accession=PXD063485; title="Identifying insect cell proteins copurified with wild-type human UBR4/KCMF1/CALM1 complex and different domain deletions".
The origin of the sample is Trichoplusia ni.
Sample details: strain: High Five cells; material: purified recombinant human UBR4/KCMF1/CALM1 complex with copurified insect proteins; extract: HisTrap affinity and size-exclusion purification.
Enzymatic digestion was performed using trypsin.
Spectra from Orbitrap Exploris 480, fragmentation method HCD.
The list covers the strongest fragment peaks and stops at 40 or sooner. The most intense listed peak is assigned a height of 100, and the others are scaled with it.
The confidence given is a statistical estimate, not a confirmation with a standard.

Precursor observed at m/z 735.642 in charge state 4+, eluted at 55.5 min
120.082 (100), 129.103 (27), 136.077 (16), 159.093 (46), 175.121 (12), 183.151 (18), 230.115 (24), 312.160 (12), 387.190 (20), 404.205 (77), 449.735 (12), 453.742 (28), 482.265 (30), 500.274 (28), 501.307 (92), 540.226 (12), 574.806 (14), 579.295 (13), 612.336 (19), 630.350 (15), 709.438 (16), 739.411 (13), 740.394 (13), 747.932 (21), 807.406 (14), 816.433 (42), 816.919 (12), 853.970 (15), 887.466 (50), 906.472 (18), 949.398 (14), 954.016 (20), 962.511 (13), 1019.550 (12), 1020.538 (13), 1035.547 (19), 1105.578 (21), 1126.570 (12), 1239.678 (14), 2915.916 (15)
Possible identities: {"EKEIPVDSVEIKEPIQAFAWEPIGSK": 0.90}
PTMs: none; Molecular formula: C135H211N31O42; Bond coverage: 10 of 25; Source protein: Eukaryotic translation initiation factor 3 subunit B (LOC113494682, A0A7E5VL21); Protein's organism: Trichoplusia ni; Measured neutral mass: 2938.539 Da; Stretches of unproven order: E1-E3, P5-S8, V9-E10, I11-I15, A17-F18, P22-K26
Labelled peaks:
501.31,y5+
630.35,y6+
816.43,y7+
887.47,y8+
1105.58,y10+
387.19,b3+
500.27,b4+
449.74,b8++
1126.57,b10+
853.97,b15++
612.34,b16+++
129.10,y1-H2O+
482.27,b4-H2O+
740.39,b13-NH3++
312.16,internal-PVD
120.08,immonium F
159.09,immonium W